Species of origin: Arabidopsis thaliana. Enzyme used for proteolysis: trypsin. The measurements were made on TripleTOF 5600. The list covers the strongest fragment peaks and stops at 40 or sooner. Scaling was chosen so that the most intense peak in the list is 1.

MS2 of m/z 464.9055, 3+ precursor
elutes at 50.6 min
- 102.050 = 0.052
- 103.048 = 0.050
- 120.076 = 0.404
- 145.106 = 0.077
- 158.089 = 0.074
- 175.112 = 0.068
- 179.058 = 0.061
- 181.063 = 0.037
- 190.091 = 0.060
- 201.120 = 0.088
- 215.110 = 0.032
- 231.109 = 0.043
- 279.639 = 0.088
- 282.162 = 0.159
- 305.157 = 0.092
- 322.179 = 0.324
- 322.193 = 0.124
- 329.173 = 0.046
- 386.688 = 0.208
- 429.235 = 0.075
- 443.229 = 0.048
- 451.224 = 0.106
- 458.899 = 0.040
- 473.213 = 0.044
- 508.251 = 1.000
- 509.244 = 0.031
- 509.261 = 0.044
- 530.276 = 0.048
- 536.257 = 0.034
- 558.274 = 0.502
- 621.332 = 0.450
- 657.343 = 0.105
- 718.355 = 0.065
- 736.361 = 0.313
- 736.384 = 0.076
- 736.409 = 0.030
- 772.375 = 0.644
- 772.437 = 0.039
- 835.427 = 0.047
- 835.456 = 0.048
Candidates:
- (itraq4)-HFEVDLGEFR	firm
Modifications: an iTRAQ 4-plex tag on the N-terminus
Elemental formula: C61[13C]3H93N16[15N]O18
Calculated monoisotopic mass: 1391.6955 Da
Precursor mass error: -0.6 ppm
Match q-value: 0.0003
Protein: Delta(24)-sterol reductase (DIM, Q39085)
Observed mass: 1391.695 Da
Fragment annotation:
- 102.050 = 0.052 unknown
- 103.048 = 0.050 unknown
- 120.076 = 0.404 unknown
- 145.106 = 0.077 unknown
- 158.089 = 0.074 y1-NH3
- 175.112 = 0.068 unknown
- 179.058 = 0.061 unknown
- 181.063 = 0.037 unknown
- 190.091 = 0.060 unknown
- 201.120 = 0.088 unknown
- 215.110 = 0.032 unknown
- 231.109 = 0.043 unknown
- 279.639 = 0.088 b3^2
- 282.162 = 0.159 b1
- 305.157 = 0.092 y2-NH3
- 322.179 = 0.324 unknown
- 322.193 = 0.124 y2
- 329.173 = 0.046 b4^2
- 386.688 = 0.208 b5^2
- 429.235 = 0.075 b2
- 443.229 = 0.048 b6^2
- 451.224 = 0.106 y3
- 458.899 = 0.040 parent-H2O^3
- 473.213 = 0.044 unknown
- 508.251 = 1.000 y4
- 509.244 = 0.031 unknown
- 509.261 = 0.044 unknown
- 530.276 = 0.048 a3
- 536.257 = 0.034 b8^2
- 558.274 = 0.502 b3
- 621.332 = 0.450 y5
- 657.343 = 0.105 b4
- 718.355 = 0.065 y6-H2O
- 736.361 = 0.313 y6
- 736.384 = 0.076 unknown
- 736.409 = 0.030 unknown
- 772.375 = 0.644 b5
- 772.437 = 0.039 unknown
- 835.427 = 0.047 y7
- 835.456 = 0.048 unknown